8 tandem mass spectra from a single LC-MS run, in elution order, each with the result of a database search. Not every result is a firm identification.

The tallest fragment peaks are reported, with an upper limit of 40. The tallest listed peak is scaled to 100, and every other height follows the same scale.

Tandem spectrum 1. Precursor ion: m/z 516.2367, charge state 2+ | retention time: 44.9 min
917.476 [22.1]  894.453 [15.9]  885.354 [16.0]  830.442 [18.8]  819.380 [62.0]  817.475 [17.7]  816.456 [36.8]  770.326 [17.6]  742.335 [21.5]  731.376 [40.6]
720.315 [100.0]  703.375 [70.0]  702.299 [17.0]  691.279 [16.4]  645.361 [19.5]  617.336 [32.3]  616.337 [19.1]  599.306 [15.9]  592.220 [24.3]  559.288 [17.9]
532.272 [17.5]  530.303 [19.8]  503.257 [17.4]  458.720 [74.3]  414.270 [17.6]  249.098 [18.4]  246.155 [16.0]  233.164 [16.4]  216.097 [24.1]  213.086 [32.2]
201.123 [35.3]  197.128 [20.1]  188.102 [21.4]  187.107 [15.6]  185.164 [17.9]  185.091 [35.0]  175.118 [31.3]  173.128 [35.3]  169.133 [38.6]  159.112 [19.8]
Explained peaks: {"720.315": "y6+", "819.380": "y7+ +V", "458.720": "y8++ +P", "213.086": "b2+ +DP", "885.354": "b8+", "702.299": "y6-H2O+", "185.091": "a2+"}
Shortlist:
1) DPVSTSFEK + a sodium ion in place of a proton (+21.982 Da) (site open)	highly likely, 90%
Precursor neutral mass: 1030.459 Da

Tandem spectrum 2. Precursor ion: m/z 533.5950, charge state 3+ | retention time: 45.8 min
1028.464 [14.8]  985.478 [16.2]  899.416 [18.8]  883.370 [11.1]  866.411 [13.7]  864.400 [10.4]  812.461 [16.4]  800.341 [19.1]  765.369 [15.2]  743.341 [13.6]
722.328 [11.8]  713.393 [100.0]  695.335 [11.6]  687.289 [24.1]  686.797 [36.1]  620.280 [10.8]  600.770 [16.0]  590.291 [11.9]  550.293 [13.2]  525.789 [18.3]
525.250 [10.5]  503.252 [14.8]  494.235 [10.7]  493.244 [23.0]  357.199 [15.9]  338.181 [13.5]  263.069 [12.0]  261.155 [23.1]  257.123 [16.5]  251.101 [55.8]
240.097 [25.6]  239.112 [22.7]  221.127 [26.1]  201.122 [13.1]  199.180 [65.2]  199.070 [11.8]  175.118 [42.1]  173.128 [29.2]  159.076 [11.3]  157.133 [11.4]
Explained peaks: {"261.155": "y2+ +NK", "590.291": "y6+", "1028.464": "y10+", "600.770": "y12++ +TA", "686.797": "y14++ +GD", "743.341": "y15++ +L", "722.328": "b7+", "199.180": "a2+"}
Shortlist:
1) LLGDTAEVSTGSGQNK plus a sodium ion in place of a proton (+21.982 Da), site not determined	about even, 40%
2) anything else	about even, 60%
Precursor neutral mass: 1597.763 Da

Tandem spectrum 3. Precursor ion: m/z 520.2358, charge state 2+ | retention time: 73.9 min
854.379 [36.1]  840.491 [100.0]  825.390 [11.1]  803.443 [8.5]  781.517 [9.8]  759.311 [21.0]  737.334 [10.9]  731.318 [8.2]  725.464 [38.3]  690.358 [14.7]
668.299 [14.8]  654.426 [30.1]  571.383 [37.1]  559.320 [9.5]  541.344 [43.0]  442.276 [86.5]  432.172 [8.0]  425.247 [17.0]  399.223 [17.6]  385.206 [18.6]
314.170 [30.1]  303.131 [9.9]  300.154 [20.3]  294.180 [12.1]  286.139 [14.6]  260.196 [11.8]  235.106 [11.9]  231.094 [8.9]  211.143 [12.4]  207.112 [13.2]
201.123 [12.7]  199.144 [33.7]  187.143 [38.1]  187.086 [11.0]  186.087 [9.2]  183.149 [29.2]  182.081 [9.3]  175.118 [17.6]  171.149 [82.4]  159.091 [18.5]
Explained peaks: {"182.081": "y1+ +Y", "432.172": "y3+ +E(na)V", "668.299": "y5+ +HV", "854.379": "y6+ +W", "186.087": "b2+ +GQ", "759.311": "b6+", "731.318": "a6+", "159.091": "W immonium"}
Shortlist:
1) GQWHVEVY with a sodium ion in place of a proton (+21.982 Da); the site is not settled	about even, 40%
2) anything else	about even, 60%
Precursor neutral mass: 1038.457 Da

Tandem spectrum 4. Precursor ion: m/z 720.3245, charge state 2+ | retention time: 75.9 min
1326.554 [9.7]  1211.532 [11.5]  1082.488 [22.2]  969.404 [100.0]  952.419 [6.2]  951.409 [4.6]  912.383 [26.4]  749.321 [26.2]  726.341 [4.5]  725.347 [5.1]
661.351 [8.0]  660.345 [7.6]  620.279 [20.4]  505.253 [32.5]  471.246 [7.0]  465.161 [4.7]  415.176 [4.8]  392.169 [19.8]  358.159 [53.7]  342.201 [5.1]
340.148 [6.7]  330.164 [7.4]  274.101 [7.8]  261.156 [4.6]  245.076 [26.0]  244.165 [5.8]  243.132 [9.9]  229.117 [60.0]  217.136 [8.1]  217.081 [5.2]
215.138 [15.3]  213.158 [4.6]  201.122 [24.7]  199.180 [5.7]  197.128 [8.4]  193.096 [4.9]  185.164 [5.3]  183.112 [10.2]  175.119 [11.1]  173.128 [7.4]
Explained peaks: {"175.119": "y1+ +R", "969.404": "y8+", "1082.488": "y9+ +I", "1211.532": "y10+ +E", "1326.554": "y11+ +D", "229.117": "b2+ +LD", "358.159": "b3+ +E", "471.246": "b4+ +I", "951.409": "y8-H2O+", "340.148": "b3-H2O+", "201.122": "a2+", "330.164": "a3+", "215.138": "int(EI-CO)", "217.081": "int(DE-CO)", "243.132": "int(EI)", "245.076": "int(DE)", "274.101": "int(SAD)"}
Shortlist:
1) LDEIDKMSADM(ox)R	less likely, 30%
2) LDEIDKM(ox)SADMR	less likely, 25%
3) anything else	about even, 45%
Precursor neutral mass: 1438.634 Da

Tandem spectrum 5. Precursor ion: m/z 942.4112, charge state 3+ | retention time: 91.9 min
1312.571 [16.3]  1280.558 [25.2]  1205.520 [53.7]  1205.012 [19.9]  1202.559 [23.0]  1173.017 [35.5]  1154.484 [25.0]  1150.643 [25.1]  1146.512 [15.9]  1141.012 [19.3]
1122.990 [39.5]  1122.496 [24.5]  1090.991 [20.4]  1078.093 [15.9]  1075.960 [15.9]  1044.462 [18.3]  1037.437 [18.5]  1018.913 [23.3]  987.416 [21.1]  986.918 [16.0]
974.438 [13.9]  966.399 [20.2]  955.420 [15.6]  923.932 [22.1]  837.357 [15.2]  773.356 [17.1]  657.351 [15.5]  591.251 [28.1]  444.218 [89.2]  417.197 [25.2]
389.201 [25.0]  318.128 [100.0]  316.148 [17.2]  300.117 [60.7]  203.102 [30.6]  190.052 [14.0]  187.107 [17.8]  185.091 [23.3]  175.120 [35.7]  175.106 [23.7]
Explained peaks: {"175.120": "y1+ +R", "444.218": "y4+ +PGD", "1018.913": "y19++", "1154.484": "y22++ +GTI", "1205.012": "y23++ +T", "203.102": "b2+ +TT", "318.128": "b3+ +D", "417.197": "b4+ +V", "185.091": "b2-H2O+", "300.117": "b3-H2O+", "175.106": "a2+", "389.201": "a4+", "316.148": "int(TDV)", "1205.520": "y23++ isotope"}
Shortlist:
1) TTDVTGTIAQFTSDDGSTAEMVMPGDR and a sodium ion in place of a proton (+21.982 Da), position not fixed by the fragments	about even, 40%
2) anything else	about even, 60%
Precursor neutral mass: 2824.212 Da

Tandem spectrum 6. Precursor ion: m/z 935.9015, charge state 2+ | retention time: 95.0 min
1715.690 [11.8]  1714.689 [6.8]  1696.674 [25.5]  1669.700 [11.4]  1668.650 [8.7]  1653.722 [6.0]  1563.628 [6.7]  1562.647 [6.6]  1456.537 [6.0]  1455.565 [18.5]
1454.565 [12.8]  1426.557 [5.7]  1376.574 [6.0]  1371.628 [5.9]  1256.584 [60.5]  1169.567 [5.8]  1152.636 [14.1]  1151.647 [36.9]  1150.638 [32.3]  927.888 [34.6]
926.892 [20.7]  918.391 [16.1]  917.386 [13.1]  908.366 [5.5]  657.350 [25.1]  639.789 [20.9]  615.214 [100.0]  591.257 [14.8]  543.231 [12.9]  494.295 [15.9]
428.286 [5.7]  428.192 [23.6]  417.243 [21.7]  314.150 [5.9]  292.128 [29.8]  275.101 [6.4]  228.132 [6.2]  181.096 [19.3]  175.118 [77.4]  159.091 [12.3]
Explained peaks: {"175.118": "y1+ +R", "417.243": "y3+ +IE", "1256.584": "y10+", "292.128": "b2+ +YQ", "615.214": "b4+ +WD(na)", "1454.565": "b11+", "1696.674": "b13+ +IE", "1376.574": "y11-NH3+", "1562.647": "y12-NH3+", "275.101": "b2-NH3+", "1426.557": "a11+", "926.892": "precursor-H2O++", "159.091": "W immonium", "1455.565": "b11+ isotope"}
Shortlist:
1) YQWDSGYFQQEIER and a sodium ion in place of a proton (+21.982 Da), position not fixed by the fragments	about even, 40%
2) anything else	about even, 60%
Precursor neutral mass: 1869.788 Da

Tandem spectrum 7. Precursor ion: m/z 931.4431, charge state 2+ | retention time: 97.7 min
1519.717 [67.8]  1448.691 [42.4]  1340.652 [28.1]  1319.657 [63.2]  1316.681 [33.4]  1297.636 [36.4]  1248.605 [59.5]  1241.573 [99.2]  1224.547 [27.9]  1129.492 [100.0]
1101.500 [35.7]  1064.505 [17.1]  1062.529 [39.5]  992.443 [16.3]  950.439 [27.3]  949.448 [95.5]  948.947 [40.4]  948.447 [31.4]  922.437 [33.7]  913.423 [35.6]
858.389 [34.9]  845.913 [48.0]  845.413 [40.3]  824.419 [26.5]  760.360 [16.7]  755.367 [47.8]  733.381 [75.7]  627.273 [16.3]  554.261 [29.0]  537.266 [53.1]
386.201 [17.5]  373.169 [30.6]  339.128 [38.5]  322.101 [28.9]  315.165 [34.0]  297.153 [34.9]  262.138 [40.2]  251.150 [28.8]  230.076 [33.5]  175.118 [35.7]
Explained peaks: no ion series assigned
Shortlist: unknown
Precursor neutral mass: 1860.872 Da

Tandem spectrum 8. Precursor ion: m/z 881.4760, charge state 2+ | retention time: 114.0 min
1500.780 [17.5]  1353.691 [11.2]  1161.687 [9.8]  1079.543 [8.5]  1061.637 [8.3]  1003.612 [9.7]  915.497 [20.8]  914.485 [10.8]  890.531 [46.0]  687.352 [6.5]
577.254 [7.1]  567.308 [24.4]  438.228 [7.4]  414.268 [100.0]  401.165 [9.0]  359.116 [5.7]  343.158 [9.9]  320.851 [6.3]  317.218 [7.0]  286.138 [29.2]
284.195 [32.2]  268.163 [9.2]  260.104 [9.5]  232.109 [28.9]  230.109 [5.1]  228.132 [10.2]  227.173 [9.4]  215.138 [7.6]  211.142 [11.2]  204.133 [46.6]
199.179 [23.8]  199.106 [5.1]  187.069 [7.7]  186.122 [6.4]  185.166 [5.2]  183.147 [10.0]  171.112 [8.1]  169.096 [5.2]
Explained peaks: {"204.133": "y2+ +GK", "317.218": "y3+ +I", "414.268": "y4+ +P", "1079.543": "y11+", "227.173": "b2+ +IL", "284.195": "b3+ +G", "186.122": "y2-H2O+", "199.179": "a2+", "228.132": "int(GLG)", "268.163": "int(GIP)", "286.138": "int(LGD)", "343.158": "int(GLGD)"}
Shortlist:
1) ILGLGDLGAYGM(ox)GIPIGK via the M+1 peak	more likely than not, 65%
2) anything else	less likely, 35%
Precursor neutral mass: 1760.937 Da (M+1 peak)

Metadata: Digestion was done with trypsin. Source instrument: Q Exactive.